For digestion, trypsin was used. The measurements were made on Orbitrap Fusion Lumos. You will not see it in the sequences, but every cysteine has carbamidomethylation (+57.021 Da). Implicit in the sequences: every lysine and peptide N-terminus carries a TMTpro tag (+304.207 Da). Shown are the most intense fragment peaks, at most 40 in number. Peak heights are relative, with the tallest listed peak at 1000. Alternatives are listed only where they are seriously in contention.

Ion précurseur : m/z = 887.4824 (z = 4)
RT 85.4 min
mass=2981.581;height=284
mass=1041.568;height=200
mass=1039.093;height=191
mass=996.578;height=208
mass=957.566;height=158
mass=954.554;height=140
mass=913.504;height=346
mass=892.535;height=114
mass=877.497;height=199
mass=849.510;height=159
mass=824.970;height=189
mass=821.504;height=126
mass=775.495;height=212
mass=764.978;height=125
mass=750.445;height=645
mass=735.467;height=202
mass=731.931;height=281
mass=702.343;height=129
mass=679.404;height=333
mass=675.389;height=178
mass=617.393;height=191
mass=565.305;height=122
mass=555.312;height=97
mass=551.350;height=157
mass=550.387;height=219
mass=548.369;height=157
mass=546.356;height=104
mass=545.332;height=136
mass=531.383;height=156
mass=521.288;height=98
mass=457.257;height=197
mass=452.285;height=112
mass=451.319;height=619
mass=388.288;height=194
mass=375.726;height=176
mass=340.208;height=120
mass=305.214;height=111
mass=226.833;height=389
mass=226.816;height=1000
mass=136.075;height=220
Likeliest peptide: FVQAYQSDEVYEAANKVFNGGAVK (very high)
Calculated monoisotopic mass: 3545.8976 Da | Precursor error: +0.8 ppm | Intensity explained: 42% | Bonds covered: 13 of 23 | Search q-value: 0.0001 | Precursor neutral mass: 3545.900 Da | Residues the ladder does not order: S7-E12, N15-V17, G20-A22
Annotated peaks: 451.319: y1, 550.387: y2, 735.467: y5, 849.510: y6, 996.578: y7, 821.504: y10^2, 892.535: y12^2, 452.285: b1, 551.350: b2, 679.404: b3, 750.445: b4, 913.504: b5, 1041.568: b6, 136.075: immonium Y, 305.214: whole tag